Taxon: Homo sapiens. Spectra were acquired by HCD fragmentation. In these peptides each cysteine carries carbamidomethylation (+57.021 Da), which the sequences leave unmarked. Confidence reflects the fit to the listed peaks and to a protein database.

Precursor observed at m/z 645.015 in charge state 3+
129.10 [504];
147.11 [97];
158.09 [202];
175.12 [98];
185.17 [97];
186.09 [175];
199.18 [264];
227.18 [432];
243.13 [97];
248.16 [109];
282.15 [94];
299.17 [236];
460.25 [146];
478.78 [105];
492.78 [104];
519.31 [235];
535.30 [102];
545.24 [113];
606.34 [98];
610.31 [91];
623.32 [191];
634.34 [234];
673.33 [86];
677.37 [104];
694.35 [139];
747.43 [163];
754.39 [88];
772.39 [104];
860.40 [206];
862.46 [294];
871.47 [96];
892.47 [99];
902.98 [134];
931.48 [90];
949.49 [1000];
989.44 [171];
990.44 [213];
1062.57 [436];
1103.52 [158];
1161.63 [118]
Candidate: KWDDKVVISDIDGTITK - very strong, 99%
Modifications: none
Formula: C86H141N21O29
Share of listed intensity explained: 56%
Source protein: Phosphatidate phosphatase LPIN3 (LPIN3, Q9BQK8)
Protein positions: 635-651
Species: Homo sapiens
Observed mass: 1932.023 Da
Order not fixed by the main ion series: G13-I15
Peak identities: 129.10 is y1-H2O | 147.11 is y1 | 158.09 is b2++ | 248.16 is y2 | 492.78 is b8++ | 519.31 is y5 | 545.24 is b4 | 634.34 is y6 | 673.33 is b5 | 747.43 is y7 | 754.39 is b6-H2O | 772.39 is b6 | 862.46 is y8 | 871.47 is b7 | 902.98 is y16++ | 931.48 is y9-H2O | 949.49 is y9 | 1062.57 is y10 | 1161.63 is y11